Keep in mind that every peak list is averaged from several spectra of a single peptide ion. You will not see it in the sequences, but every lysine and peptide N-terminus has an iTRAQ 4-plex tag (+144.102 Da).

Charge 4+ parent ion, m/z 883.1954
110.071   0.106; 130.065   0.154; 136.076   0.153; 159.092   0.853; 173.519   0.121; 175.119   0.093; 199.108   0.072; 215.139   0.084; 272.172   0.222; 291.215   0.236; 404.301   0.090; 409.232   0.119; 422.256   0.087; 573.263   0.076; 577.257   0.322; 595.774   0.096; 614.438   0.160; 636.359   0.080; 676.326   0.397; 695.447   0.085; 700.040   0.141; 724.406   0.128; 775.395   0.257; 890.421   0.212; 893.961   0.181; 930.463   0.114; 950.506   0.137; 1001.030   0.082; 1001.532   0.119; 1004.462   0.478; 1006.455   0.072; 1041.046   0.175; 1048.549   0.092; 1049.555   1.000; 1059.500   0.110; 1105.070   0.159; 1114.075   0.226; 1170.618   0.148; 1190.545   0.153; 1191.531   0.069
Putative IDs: {"MWDVVDNWLEPTINNNKIEYMQVHPR": "very strong, 99%"}
PTMs: only the fixed ones
Bond coverage: 17 of 25
Residues whose order the peaks leave open: M1-D3, N14-I18, Y20-M21, Q22-V23
Peak annotations: y(16)++ = 1049.555, immonium W = 159.092, b(7)+ = 1004.462, b(4)+ = 676.326, b(3)+ = 577.257, b(5)+ = 775.395, y(17)++ = 1114.075, y(2)+ = 272.172, b(6)+ = 890.421, y(13)++ = 893.961, y(16)-NH3++ = 1041.046, y(17)-H2O++ = 1105.070, immonium Y = 136.076, b(8)+ = 1190.545, y(18)++ = 1170.618, y(16)+++ = 700.040, y(14)++ = 950.506, y(3)+ = 409.232, y(15)++ isotope = 1001.532, y(7)+ = 930.463, y(8)+ = 1059.500, immonium H = 110.071, y(1)+ = 175.119, int(TI) = 215.139, y(15)++ = 1001.030, y(5)+ = 636.359, int(PT) = 199.108, b(8)+ isotope = 1191.531

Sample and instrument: Species: Plasmodium falciparum. Fragmented by HCD.